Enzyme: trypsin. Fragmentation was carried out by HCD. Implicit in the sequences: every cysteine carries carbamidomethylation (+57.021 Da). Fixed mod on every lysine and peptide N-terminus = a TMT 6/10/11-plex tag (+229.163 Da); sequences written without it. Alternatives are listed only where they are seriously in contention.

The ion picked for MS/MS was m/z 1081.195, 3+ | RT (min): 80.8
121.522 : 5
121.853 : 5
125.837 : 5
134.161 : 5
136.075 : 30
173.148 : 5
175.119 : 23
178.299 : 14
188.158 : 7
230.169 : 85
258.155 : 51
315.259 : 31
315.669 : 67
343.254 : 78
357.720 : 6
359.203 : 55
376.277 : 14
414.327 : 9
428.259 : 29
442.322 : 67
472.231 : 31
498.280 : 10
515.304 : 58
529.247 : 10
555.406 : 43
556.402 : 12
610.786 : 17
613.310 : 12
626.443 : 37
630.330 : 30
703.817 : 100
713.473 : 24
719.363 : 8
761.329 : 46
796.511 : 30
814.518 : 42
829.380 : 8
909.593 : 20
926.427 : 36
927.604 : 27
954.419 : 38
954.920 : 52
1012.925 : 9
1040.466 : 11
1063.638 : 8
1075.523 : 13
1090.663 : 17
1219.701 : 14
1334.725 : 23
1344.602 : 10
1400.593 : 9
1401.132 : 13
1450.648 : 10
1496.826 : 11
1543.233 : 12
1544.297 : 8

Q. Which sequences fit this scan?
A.
1) LVIASTLYEDGTLDDGEYNPTDDRPSR [almost certain, 99%]

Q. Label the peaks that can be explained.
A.
ion	m/z
imm Y	136.08
y1	175.12
tag ion	230.17
y4++	258.16
a1	315.26
y5++	315.67
b1	343.25
y3	359.20
a2	414.33
b2	442.32
y8++	472.23
y4-NH3	498.28
y4	515.30
b3	555.41
y10++	610.79
y5-NH3	613.31
b4	626.44
y5	630.33
y12++	703.82
b5	713.47
y13++	761.33
b6-H2O	796.51
b6	814.52
y7-NH3	829.38
b7-H2O	909.59
y8-NH3	926.43
b7	927.60
y17++	954.42
y17++ isotope	954.92
y9-NH3	1040.47
p-NH3+++	1075.52
b8	1090.66
b9	1219.70
b10	1334.73